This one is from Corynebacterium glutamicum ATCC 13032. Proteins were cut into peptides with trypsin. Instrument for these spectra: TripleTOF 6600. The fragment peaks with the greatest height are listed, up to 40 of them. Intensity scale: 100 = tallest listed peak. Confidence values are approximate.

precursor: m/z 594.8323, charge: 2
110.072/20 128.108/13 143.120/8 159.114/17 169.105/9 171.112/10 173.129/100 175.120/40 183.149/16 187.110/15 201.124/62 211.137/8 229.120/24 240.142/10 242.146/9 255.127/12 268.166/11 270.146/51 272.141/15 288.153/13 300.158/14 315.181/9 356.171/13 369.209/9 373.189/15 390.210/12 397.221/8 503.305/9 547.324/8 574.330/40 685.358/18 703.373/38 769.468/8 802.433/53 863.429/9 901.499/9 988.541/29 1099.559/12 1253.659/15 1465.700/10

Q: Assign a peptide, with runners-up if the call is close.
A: SLSVVEAITNR, near certain, 99%

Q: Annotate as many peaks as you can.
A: a2 173.13; y1 175.12; b2 201.12; b3-H2O 270.15; y2-NH3 272.14; b3 288.15; b4-H2O 369.21; y3-NH3 373.19; y3 390.21; y5 574.33; y6-H2O 685.36; y6 703.37; y7 802.43; y8 901.50; y9 988.54

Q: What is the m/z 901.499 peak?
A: m/z 901.499, ion y8, the last 8 residues (VVEAITNR), charge 1+.

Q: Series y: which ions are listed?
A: y1, y3, y5, y6, y7, y8 and y9.